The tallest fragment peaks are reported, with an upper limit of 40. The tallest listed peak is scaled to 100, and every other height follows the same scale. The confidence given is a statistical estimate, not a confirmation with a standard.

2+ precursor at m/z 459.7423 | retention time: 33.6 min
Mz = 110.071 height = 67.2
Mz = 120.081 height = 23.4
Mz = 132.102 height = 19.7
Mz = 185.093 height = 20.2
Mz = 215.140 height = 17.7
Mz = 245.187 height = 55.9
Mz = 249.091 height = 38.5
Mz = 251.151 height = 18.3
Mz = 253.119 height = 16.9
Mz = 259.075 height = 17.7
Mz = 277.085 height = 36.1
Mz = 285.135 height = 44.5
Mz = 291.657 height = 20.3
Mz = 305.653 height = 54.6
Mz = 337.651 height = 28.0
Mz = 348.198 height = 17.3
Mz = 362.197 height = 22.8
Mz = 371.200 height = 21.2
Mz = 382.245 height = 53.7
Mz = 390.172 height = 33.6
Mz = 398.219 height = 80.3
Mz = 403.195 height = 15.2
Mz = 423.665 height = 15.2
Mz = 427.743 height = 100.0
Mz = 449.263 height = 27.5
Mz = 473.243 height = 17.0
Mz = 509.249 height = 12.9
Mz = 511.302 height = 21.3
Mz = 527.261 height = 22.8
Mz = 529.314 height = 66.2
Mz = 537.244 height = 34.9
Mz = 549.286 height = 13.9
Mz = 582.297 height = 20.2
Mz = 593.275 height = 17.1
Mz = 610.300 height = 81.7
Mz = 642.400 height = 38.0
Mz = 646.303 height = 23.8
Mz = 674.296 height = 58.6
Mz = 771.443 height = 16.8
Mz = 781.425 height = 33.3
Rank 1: M[Oxidation]ELFHIL (confidence 99%)
Intensity explained: 74%
Backbone bonds with an ion: 6 of 6
Termini: one end was not made by the enzyme
Order not shown by the fragments: none
Ions assigned:
Mz = 110.071 height = 67.2 annotation = imm(H)
Mz = 120.081 height = 23.4 annotation = imm(F)
Mz = 132.102 height = 19.7 annotation = y1
Mz = 185.093 height = 20.2 annotation = n/a
Mz = 215.140 height = 17.7 annotation = n/a
Mz = 245.187 height = 55.9 annotation = y2
Mz = 249.091 height = 38.5 annotation = a2
Mz = 251.151 height = 18.3 annotation = internal-HI
Mz = 253.119 height = 16.9 annotation = n/a
Mz = 259.075 height = 17.7 annotation = b2-H2O
Mz = 277.085 height = 36.1 annotation = b2
Mz = 285.135 height = 44.5 annotation = internal-FH
Mz = 291.657 height = 20.3 annotation = n/a
Mz = 305.653 height = 54.6 annotation = n/a
Mz = 337.651 height = 28.0 annotation = b5²⁺
Mz = 348.198 height = 17.3 annotation = n/a
Mz = 362.197 height = 22.8 annotation = n/a
Mz = 371.200 height = 21.2 annotation = n/a
Mz = 382.245 height = 53.7 annotation = y3
Mz = 390.172 height = 33.6 annotation = b3
Mz = 398.219 height = 80.3 annotation = internal-LFH
Mz = 403.195 height = 15.2 annotation = n/a
Mz = 423.665 height = 15.2 annotation = n/a
Mz = 427.743 height = 100.0 annotation = parent-CH4SO²⁺
Mz = 449.263 height = 27.5 annotation = n/a
Mz = 473.243 height = 17.0 annotation = b4-CH4SO
Mz = 509.249 height = 12.9 annotation = n/a
Mz = 511.302 height = 21.3 annotation = y4-H2O
Mz = 527.261 height = 22.8 annotation = internal-ELFH
Mz = 529.314 height = 66.2 annotation = y4
Mz = 537.244 height = 34.9 annotation = b4
Mz = 549.286 height = 13.9 annotation = n/a
Mz = 582.297 height = 20.2 annotation = n/a
Mz = 593.275 height = 17.1 annotation = n/a
Mz = 610.300 height = 81.7 annotation = b5-CH4SO
Mz = 642.400 height = 38.0 annotation = y5
Mz = 646.303 height = 23.8 annotation = a5
Mz = 674.296 height = 58.6 annotation = b5
Mz = 771.443 height = 16.8 annotation = y6
Mz = 781.425 height = 33.3 annotation = n/a

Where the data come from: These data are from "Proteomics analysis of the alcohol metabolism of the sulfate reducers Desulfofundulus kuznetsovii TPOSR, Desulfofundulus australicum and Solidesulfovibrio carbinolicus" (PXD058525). Recorded for this sample: organism: Desulfofundulus kuznetsovii; strain: TPOSR; material: cells; genotype: wild type; treatment: electron donor: lactate (control); dose: 20 mM; time: mid-exponential phase; setting: 55 °C. Digestion enzyme: trypsin. Instrument used: Orbitrap Exploris 480. Fragmentation used: HCD.